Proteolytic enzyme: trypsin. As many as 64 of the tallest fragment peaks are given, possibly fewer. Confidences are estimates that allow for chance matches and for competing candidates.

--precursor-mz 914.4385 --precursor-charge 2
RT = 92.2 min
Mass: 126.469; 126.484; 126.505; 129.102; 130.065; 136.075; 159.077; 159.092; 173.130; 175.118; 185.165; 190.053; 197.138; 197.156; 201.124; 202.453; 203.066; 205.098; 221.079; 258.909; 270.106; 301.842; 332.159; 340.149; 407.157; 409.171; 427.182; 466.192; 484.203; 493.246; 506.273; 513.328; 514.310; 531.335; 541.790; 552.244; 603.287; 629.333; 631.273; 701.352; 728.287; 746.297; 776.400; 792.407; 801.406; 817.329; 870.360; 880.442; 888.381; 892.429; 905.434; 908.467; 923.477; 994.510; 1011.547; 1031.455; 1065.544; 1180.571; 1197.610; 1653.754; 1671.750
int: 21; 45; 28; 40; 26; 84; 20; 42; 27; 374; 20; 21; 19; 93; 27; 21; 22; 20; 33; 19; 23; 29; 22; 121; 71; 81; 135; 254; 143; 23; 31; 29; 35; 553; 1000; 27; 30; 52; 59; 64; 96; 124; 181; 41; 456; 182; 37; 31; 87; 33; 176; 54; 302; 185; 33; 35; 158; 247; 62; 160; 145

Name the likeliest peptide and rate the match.
(-17.03)-QDLSGFDAAFFDVTRR (almost certain)

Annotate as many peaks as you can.
ion	m/z
y1 +R	175.118
y4 +VTR	531.335
y8	1011.547
y8(2+)	506.273
y9(2+) +A	541.790
y10 +D	1197.610
y12(2+) +GF	701.352
y14(2+) +LS	801.406
b3 +(-17.03)-QDL	340.149
b4 +S	427.182
b5 +G	484.203
b6 +F	631.273
b7 +D	746.297
b8 +A	817.329
b9 +A	888.381
b15	1653.754
y4-H2O	513.328
y4-NH3	514.310
y5-NH3	629.333
y6-NH3	776.400
y7-NH3	923.477
y8-NH3	994.510
y9-NH3	1065.544
y10-NH3	1180.571
y14-H2O(2+)	792.407
b4-H2O	409.171
b5-H2O	466.192
b7-H2O	728.287
b9-H2O	870.360
precursor-H2O(2+)	905.434
internal-LS-CO	173.130
internal-LS	201.124
internal-GF	205.098
internal-SGFD	407.157

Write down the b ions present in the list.
b3, b4, b5, b6, b7, b8, b9 and b15.

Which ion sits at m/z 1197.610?
m/z 1197.610 is assigned as y10, that is, the last 10 residues (DAAFFDVTRR), charge 1+.

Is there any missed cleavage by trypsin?
1 in total, after R15.